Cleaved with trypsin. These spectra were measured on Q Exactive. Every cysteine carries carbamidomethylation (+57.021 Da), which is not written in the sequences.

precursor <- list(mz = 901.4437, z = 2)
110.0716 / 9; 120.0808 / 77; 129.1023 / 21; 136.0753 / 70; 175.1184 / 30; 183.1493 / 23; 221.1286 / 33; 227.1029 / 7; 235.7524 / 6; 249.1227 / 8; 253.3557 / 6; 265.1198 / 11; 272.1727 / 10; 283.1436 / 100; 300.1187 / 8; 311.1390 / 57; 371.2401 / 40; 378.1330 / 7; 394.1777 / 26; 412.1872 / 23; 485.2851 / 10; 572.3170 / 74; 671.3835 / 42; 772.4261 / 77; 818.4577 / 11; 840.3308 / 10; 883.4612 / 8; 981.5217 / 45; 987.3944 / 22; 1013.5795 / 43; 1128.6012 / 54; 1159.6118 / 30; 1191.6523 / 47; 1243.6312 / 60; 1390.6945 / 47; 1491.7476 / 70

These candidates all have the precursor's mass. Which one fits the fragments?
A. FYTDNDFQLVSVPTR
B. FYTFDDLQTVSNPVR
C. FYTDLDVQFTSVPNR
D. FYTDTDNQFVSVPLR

B. Matched fragment ions of the b and y series: 5 for A, 13 for B, 7 for C and 5 for D.

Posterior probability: 99%
Identified fragments: immonium F 120.08; immonium Y 136.08; y1 175.12; int(TF-CO) 221.13; int(TF) 249.12; int(YT) 265.12; a2 283.14; b2 311.14; y3 371.24; int(FDD) 378.13; b3-H2O 394.18; b3 412.19; y4 485.29; y5 572.32; y6 671.38; y7 772.43; y8-NH3 883.46; y9 1013.58; y10 1128.60; y11 1243.63; y12 1390.69; y13 1491.75
Another precursor seems to contribute: NDNSHGTNFPDSPEPIYGTQFLPR (3+), giving y2 272.17; y7 818.46; y8 981.52; b9 987.39; y10 1191.65